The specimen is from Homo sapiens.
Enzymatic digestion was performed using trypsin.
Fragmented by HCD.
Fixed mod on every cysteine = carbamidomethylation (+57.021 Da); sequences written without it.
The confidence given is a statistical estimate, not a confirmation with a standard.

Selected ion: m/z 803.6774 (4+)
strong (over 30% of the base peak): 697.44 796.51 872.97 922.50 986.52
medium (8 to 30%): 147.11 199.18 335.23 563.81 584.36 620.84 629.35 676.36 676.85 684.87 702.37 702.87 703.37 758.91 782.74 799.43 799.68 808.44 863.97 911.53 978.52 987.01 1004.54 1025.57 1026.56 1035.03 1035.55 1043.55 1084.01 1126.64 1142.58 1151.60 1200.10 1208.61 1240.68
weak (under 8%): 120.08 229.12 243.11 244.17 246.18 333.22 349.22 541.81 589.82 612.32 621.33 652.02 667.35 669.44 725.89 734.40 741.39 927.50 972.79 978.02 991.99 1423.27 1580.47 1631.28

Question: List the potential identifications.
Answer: LIRSNLVDNTNQVEVLQRDPNSPLYSVK - near certain, 99%

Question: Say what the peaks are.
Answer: 147.11: y1; 246.18: y2; 333.22: y3; 1004.54: y9; 702.37: y12^2; 758.91: y13^2; 808.44: y14^2; 872.97: y15^2; 922.50: y16^2; 986.52: y17^2; 1043.55: y18^2; 1208.61: y21^2; 584.36: b5; 697.44: b6; 349.22: b6^2; 796.51: b7; 911.53: b8; 1025.57: b9; 1126.64: b10; 563.81: b10^2; 1240.68: b11; 620.84: b11^2; 684.87: b12^2; 734.40: b13^2; 863.97: y15-18^2; 978.02: y17-17^2; 1035.03: y18-17^2; 1142.58: y20-17^2; 1200.10: y21-17^2; 612.32: b11-17^2; 676.36: b12-17^2; 725.89: b13-17^2; 199.18: a2; 669.44: a6; 799.43: precursor-17^4; 229.12: internal VE; 243.11: internal NQ; 702.87: y12^2 isotope; 703.37: y12^2 2nd isotope; 799.68: precursor-17^4 isotope; 978.52: y17-17^2 isotope